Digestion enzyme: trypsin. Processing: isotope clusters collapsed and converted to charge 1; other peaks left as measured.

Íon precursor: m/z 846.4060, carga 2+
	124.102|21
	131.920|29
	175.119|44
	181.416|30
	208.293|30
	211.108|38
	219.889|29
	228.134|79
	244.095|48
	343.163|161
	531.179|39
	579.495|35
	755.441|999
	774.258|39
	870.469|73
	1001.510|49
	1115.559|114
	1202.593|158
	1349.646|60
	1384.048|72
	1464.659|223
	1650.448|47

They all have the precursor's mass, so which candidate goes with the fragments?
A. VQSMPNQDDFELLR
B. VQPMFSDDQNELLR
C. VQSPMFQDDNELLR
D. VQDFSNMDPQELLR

D; VQDFSNMDPQELLR. Matched b and y ions per candidate: 3 for A, 3 for B, 3 for C and 10 for D.

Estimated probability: 0.99
Interpreted peaks: y1 175.119; b2-NH3 211.108; b2 228.134; int(QD) 244.095; b3 343.163; y6 755.441; y7 870.469; y8 1001.510; y9 1115.559; y10 1202.593; y11 1349.646; y12 1464.659